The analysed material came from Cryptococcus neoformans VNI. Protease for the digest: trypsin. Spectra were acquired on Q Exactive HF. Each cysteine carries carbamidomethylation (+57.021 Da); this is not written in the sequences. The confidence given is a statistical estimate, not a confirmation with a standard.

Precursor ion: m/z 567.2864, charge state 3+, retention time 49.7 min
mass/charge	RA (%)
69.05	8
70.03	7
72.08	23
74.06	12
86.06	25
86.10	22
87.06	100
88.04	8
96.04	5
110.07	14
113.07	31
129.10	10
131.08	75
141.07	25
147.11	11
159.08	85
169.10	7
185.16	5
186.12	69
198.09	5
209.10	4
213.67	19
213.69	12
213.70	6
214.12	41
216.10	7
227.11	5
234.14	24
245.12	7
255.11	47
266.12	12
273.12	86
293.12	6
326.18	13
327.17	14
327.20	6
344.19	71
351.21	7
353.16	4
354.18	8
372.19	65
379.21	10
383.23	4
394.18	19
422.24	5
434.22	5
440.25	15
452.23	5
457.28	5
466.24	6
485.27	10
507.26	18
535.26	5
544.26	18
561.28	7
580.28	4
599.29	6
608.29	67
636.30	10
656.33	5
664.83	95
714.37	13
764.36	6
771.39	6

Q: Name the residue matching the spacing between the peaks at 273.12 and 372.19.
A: Observed 99.07, residue mass 99.07, matched to valine (V).

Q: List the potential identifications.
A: GTNVIGAHSVQELCSK, probability 99%

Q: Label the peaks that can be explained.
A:
- 87.06: immonium N
- 664.83: y12++
- 273.12: b3
- 159.08: b2
- 131.08: a2
- 344.19: a4
- 186.12: NV-CO internal
- 608.29: y11++
- 372.19: b4
- 255.11: b3-H2O
- 214.12: NV internal
- 141.07: b2-H2O
- 234.14: y2
- 72.08: immonium V
- 86.10: immonium L/I
- 394.18: y3
- 544.26: y9++
- 507.26: y4
- 110.07: immonium H
- 714.37: y13++
- 74.06: y1++
- 266.12: GAH internal
- 147.11: y1
- 379.21: IGAH internal
- 485.27: b5
- 129.10: y1-H2O
- 636.30: y5
- 354.18: b4-H2O
- 216.10: TN internal
- 245.12: a3
- 561.28: prec-H2O+++
- 327.20: NVI internal
- 599.29: y11-H2O++
- 771.39: y14++
- 764.36: y6
- 457.28: a5
- 535.26: y9-H2O++
- 198.09: TN-H2O internal
- 452.23: HSVQ internal
- 353.16: GAHS internal
- 209.10: AH internal

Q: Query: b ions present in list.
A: b2, b3, b4 and b5.

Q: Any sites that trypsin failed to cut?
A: Count: 0.

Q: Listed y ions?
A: y1, y2, y3, y4, y5, y6, y9, y11, y12, y13 and y14.